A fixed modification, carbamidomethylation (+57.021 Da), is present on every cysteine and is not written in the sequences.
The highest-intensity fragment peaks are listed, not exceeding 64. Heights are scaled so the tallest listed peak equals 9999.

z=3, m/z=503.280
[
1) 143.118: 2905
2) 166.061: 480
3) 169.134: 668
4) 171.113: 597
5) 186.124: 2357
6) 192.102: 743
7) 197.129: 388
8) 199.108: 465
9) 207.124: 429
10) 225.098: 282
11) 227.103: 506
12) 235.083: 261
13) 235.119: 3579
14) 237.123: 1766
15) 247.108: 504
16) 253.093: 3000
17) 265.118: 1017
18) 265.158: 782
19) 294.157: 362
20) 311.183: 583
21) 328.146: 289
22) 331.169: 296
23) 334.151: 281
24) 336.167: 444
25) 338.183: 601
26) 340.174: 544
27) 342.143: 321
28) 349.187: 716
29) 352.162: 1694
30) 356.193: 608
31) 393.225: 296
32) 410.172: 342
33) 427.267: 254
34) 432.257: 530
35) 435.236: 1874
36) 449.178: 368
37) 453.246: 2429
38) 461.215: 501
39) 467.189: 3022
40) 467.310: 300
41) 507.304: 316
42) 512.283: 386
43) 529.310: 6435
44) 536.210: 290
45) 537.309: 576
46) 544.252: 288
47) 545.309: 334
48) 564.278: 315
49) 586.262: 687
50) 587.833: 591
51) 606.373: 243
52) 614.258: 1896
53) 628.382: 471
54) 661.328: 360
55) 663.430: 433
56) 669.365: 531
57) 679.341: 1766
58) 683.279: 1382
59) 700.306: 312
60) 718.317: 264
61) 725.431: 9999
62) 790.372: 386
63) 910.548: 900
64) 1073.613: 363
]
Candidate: GLYTYGKPVPGRVT
Assignment confidence: 0.99
Could also be: none
Modifications: none; Calculated monoisotopic mass: 1506.8195 Da; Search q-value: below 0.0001; Source protein: Alpha-2-macroglobulin (A2M, Q7SIH1); Location: 252-265; Residues whose order the peaks leave open: G1-L2, G11-T14
Peak identities:
725.431 → y7
529.310 → y5
143.118 → a2
910.548 → y9
265.158 → y5^2+
349.187 → int YGK
171.113 → b2
587.833 → y11^2+
311.183 → int PGR
537.309 → y10^2+
669.365 → y12^2+
432.257 → y4
628.382 → y6
512.283 → y5-NH3
1073.613 → y10
507.304 → int PVPGR
427.267 → y8^2+
606.373 → int PVPGRV

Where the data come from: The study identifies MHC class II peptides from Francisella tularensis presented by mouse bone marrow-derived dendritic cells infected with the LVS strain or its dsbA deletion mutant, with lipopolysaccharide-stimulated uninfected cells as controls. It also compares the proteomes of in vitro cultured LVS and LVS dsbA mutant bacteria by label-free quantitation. Was there a digestion step? No, the peptides were measured without protease treatment. Measured on Q Exactive.